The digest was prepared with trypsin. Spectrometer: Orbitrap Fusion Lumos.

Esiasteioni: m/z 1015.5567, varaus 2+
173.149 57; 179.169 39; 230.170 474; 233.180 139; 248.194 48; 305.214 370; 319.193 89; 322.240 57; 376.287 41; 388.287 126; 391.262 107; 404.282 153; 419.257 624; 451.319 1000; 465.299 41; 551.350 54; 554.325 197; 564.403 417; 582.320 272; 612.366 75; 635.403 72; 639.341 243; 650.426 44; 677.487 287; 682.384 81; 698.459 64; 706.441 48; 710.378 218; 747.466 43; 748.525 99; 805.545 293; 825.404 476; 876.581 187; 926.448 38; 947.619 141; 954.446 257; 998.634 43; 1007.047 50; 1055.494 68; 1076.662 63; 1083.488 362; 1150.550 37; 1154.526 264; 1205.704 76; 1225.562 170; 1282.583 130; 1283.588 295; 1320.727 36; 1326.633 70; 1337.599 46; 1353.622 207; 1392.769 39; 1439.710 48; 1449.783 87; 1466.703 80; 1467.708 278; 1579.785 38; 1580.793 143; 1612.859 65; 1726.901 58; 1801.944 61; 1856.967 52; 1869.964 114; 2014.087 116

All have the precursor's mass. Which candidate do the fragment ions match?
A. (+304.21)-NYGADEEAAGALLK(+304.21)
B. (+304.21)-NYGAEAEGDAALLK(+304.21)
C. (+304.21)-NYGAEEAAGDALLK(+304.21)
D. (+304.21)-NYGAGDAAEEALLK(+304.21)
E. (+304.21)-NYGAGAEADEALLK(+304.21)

A, namely (+304.21)-NYGADEEAAGALLK(+304.21).

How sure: very strong, 99%
Fragment ions:
  305.21 cleaved tag
  391.26 a(1)
  419.26 b(1)
  451.32 y(1)
  554.33 a(2)
  564.40 y(2)
  582.32 b(2)
  639.34 b(3)
  677.49 y(3)
  682.38 a(4)
  710.38 b(4)
  748.53 y(4)
  805.55 y(5)
  825.40 b(5)
  876.58 y(6)
  926.45 a(6)
  947.62 y(7)
  954.45 b(6)
  1007.05 precursor-NH3(2+)
  1055.49 a(7)
  1076.66 y(8)
  1083.49 b(7)
  1154.53 b(8)
  1205.70 y(9)
  1225.56 b(9)
  1282.58 b(10)
  1320.73 y(10)
  1353.62 b(11)
  1466.70 b(12)
  1579.79 b(13)